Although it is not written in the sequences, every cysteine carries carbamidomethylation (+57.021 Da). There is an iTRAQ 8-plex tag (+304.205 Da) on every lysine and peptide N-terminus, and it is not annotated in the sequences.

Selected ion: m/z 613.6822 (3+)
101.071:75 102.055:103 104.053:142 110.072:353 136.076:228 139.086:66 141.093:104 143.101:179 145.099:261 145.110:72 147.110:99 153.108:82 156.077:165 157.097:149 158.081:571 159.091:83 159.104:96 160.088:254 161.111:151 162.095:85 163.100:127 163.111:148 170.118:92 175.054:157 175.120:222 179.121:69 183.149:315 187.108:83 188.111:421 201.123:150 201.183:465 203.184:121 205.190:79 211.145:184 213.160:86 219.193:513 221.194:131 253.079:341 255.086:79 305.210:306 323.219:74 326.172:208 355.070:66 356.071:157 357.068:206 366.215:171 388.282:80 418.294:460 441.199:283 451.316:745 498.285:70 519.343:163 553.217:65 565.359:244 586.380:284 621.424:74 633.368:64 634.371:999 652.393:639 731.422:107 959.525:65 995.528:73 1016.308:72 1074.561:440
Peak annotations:
305.210	whole tag
326.172	internal DPL
418.294	b1
441.199	internal DPLD
451.316	y1
519.343	b2
565.359	y2
634.371	b3
652.393	y3
731.422	b4
959.525	b6
995.528	y6
1074.561	b7
ID: LTDPLDDISNK
Confidence: near certain
Mods: only the fixed ones; Monoisotopic mass: 1838.0247 Da; Error: +0.1 ppm; Share of listed intensity explained: 36%; Neutral mass: 1838.025 Da; Residues whose order the peaks leave open: none

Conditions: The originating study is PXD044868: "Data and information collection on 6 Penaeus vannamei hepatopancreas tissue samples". Taxon: Penaeus vannamei. The sample: material: hepatopancreas; treatment: white spot syndrome virus infection; time: 12 h post infection. Protease: trypsin. Data were collected on Q Exactive HF.